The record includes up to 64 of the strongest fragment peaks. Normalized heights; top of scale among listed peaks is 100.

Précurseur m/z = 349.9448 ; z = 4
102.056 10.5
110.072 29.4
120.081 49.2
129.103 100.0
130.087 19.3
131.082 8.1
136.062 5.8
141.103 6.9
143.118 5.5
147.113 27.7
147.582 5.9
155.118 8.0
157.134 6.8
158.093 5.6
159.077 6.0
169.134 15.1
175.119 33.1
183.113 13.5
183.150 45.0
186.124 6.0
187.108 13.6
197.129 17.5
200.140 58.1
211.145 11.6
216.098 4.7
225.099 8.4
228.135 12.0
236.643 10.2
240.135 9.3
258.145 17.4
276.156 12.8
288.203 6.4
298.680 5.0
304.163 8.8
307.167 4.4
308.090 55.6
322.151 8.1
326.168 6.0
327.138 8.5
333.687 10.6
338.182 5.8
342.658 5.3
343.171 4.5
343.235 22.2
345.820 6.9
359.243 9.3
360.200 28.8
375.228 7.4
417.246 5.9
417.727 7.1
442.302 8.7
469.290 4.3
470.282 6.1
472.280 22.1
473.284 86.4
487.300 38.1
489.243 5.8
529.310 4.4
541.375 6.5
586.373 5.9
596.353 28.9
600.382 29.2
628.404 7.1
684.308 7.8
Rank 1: PSHFTNIKPVEK - 99%
Mods: none
Molecular formula: C64H101N17O18
Monoisotopic mass: 1395.7510 Da
Mass error: -0.7 ppm
Species: Homo sapiens
What each peak is:
102.056: E immonium
110.072: H immonium
120.081: F immonium
129.103: y1-H2O
130.087: y1-NH3
147.113: y1
236.643: y4 2+
258.145: y2-H2O
276.156: y2
322.151: b3
342.658: b6 2+
375.228: y3
472.280: y4
529.310: y9-H2O 2+
600.382: y5
684.308: b6

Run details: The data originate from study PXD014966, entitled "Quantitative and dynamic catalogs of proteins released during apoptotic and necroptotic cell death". In terms of species, the sample is from Homo sapiens. Recorded for this sample: treatment: vehicle (DMSO); time: 7 h; method: label-free. Protease for the digest: trypsin. The data were collected using HCD fragmentation.